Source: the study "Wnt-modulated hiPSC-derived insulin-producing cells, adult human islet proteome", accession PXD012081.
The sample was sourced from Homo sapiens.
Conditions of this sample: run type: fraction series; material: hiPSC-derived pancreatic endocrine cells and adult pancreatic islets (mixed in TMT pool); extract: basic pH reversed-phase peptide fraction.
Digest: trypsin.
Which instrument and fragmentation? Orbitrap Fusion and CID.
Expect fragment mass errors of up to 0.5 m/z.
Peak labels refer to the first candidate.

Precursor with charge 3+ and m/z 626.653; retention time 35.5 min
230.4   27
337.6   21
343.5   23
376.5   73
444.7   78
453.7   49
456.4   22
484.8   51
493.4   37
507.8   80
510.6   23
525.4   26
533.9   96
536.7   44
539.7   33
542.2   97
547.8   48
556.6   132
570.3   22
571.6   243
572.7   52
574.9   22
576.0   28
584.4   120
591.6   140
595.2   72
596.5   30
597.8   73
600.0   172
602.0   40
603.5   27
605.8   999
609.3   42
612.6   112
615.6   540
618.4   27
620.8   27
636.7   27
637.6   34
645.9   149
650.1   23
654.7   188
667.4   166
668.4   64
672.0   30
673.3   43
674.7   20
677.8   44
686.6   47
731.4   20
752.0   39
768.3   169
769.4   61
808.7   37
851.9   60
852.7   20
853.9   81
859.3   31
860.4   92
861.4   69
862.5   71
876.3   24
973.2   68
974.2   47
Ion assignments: 343.5 b1, 376.5 y1, 456.4 b2, 571.6 b3, 572.7 b3 13C, 605.8 b8++, 654.7 y8++, 667.4 y3, 668.4 y3 13C, 686.6 b9++, 731.4 b4, 752.0 b10++, 768.3 y4 or y10++
Interpretation: (+229.16)-ILDC(+57.02)QNHTC(+57.02)MK(+229.16)
Assignment confidence: 0.99
PTMs: a TMT 6/10/11-plex tag on the N-terminus, carbamidomethylation on C4, carbamidomethylation on C9 and a TMT 6/10/11-plex tag on K11 | Molecular formula: C72[13C]8H134N20[15N]2O23S3 | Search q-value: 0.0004 | Species: Homo sapiens | Residues the ladder does not order: Q5-T8